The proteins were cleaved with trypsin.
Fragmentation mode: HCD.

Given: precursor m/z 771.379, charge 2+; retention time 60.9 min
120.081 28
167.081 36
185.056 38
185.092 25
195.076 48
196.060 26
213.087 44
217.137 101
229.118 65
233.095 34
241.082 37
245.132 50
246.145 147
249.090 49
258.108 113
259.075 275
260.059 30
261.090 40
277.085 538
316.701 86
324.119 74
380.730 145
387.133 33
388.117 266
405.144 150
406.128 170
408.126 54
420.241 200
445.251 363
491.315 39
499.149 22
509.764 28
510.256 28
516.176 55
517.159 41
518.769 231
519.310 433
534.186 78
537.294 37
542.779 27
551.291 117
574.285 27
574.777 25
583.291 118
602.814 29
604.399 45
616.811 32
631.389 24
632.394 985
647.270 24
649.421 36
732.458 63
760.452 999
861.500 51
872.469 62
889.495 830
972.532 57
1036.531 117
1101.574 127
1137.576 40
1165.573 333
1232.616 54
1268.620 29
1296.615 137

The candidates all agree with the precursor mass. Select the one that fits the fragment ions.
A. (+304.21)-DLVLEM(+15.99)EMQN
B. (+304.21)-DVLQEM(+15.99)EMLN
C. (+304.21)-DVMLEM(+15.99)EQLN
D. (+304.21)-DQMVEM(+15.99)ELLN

(+304.21)-DVLQEM(+15.99)EMLN, labeled B. In terms of matched b and y ions, the counts are 2 for A, 9 for B, 4 for C and 3 for D.

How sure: secure
Identified fragments: 246.145 is y2, 420.241 is b1, 519.310 is b2, 632.394 is b3, 760.452 is b4, 889.495 is b5, 1036.531 is b6, 1165.573 is b7, 1296.615 is b8, 229.118 is y2-NH3, 872.469 is b5-NH3, 972.532 is b6-CH4SO, 1101.574 is b7-CH4SO, 1232.616 is b8-CH4SO, 491.315 is a2, 604.399 is a3, 732.458 is a4, 861.500 is a5, 1137.576 is a7, 1268.620 is a8, 217.137 is int ML-CO, 233.095 is int EM-CO, 245.132 is int ML, 249.090 is int EM(+15.99)-CO, 258.108 is int QE, 259.075 is int EM(+15.99)-H2O, 261.090 is int EM, 277.085 is int EM(+15.99), 387.133 is int QEM(+15.99)-H2O, 388.117 is int EM(+15.99)E-H2O, 405.144 is int QEM(+15.99), 406.128 is int EM(+15.99)E, 408.126 is int M(+15.99)EM, 534.186 is int QEM(+15.99)E